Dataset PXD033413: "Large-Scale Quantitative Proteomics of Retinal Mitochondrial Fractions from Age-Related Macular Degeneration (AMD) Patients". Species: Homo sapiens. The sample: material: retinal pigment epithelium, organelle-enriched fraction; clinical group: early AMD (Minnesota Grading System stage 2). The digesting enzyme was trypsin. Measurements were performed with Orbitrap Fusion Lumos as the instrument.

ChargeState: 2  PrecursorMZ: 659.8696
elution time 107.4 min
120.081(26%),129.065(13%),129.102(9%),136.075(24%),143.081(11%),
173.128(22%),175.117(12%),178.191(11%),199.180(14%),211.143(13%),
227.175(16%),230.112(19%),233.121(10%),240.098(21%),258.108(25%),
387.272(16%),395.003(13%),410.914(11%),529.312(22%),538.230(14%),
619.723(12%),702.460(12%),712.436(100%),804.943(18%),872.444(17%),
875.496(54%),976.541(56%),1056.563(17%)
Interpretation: AASLTYPLDLVR
Confidence in the match: 0.99
Modifications: none; Share of listed intensity explained: 50%; Backbone bonds with an ion: 7 of 11; Protein: Mitochondrial coenzyme A transporter SLC25A42 (SLC25A42, Q86VD7); Taxon: Homo sapiens; Cleavage: one end was not made by the enzyme
Fragment matches: y1 = 175.117 | y3 = 387.272 | y6 = 712.436 | y7 = 875.496 | y8 = 976.541 | b2 = 143.081 | b3 = 230.112 | PL internal = 211.143 | imm. Y = 136.075